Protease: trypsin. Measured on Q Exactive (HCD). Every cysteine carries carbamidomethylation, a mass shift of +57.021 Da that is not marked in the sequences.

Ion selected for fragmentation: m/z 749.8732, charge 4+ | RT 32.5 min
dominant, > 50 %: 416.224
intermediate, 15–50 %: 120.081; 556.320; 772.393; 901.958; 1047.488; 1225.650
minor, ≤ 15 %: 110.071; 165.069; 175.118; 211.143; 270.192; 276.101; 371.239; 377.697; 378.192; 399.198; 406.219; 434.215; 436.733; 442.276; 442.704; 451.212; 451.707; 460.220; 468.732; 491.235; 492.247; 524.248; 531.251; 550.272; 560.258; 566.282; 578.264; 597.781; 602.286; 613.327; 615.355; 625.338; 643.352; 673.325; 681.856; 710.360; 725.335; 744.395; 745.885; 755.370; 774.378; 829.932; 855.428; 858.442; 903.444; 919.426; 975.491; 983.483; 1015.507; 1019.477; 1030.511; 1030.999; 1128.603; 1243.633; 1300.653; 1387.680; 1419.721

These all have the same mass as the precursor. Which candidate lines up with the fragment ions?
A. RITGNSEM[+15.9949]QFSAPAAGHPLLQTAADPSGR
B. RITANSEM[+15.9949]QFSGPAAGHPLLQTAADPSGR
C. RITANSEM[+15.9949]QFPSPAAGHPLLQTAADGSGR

Candidate B: RITANSEM[+15.9949]QFSGPAAGHPLLQTAADPSGR. Matched b and y ion counts: 17 for A, 29 for B and 14 for C.

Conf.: fairly confident
Fragment annotation:
| m/z | ion |
|---|---|
| 110.071 | imm(H) |
| 120.081 | imm(F) |
| 175.118 | y1 |
| 211.143 | int(PL) |
| 270.192 | b2 |
| 276.101 | int(M[+15.9949]Q) |
| 371.239 | b3 |
| 377.697 | b7-H2O^2 |
| 399.198 | y4-NH3 |
| 416.224 | y4 |
| 434.215 | int(PAAGH) |
| 442.276 | b4 |
| 451.212 | b8-H2O^2 |
| 451.707 | b8-NH3^2 |
| 460.220 | b8^2 |
| 524.248 | b9^2 |
| 531.251 | y5 |
| 556.320 | b5 |
| 597.781 | b10^2 |
| 602.286 | y6 |
| 613.327 | y12^2 |
| 615.355 | a6 |
| 625.338 | b6-H2O |
| 643.352 | b6 |
| 673.325 | y7 |
| 681.856 | y13^2 |
| 710.360 | y14^2 |
| 744.395 | a7 |
| 745.885 | y15^2 |
| 755.370 | b7-NH3 |
| 772.393 | b7 |
| 774.378 | y8 |
| 829.932 | y17^2 |
| 855.428 | b8-CH4SO |
| 858.442 | y18^2 |
| 901.958 | y19^2 |
| 919.426 | b8 |
| 975.491 | y20^2 |
| 983.483 | b9-CH4SO |
| 1015.507 | y10 |
| 1030.511 | y21-H2O^2 |
| 1030.999 | y21-NH3^2 |
| 1047.488 | b9 |
| 1128.603 | y11 |
| 1225.650 | y12 |
| 1419.721 | y14 |